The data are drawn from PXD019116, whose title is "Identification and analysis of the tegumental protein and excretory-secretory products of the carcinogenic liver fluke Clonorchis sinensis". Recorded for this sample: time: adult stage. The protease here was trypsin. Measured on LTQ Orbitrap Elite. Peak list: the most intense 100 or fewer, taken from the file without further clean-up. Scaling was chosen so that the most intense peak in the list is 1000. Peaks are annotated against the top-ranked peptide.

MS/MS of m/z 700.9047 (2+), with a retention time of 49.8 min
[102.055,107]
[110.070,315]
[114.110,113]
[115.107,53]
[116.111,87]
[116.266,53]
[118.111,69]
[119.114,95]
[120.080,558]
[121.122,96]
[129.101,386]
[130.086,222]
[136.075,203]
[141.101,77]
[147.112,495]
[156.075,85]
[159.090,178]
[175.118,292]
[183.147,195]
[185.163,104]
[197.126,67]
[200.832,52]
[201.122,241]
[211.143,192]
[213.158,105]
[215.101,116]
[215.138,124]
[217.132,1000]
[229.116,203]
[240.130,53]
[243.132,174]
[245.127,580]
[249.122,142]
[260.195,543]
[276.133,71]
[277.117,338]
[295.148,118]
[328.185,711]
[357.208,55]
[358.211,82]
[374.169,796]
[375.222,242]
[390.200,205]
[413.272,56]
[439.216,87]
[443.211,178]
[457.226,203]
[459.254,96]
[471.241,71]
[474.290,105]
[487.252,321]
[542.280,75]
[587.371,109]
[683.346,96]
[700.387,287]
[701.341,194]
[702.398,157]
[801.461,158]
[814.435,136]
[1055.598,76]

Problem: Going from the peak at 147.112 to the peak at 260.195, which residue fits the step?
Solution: That is a gap of 113.083, so it matches leucine or isoleucine (L/I) (residue mass 113.084).

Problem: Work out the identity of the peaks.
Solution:
y1 147.112
y2 260.195
y3 375.222
y4 474.290
y5 587.371
y7 801.461
b2 211.143
b3 358.211
b4 487.252
b7 814.435
y1-H2O 129.101
y1-NH3 130.086
y3-H2O 357.208
a2 183.147
int IVD 328.185
int PFE 374.169
int FEI 390.200
int DLVD 443.211
int EIVD 457.226
E immonium 102.055
F immonium 120.080

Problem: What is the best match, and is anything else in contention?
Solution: IPFEIVDLVDLK
Match confidence: 0.99

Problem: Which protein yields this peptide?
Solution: UDP-glucose 4-epimerase (CSKR_111654, A0A419Q6X1, Clonorchis sinensis), residues 67 to 78 (other genes whose proteins hold it: 1).

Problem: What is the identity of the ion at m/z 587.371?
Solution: That peak, m/z 587.371, is y5: the last 5 residues (LVDLK), charge 1+.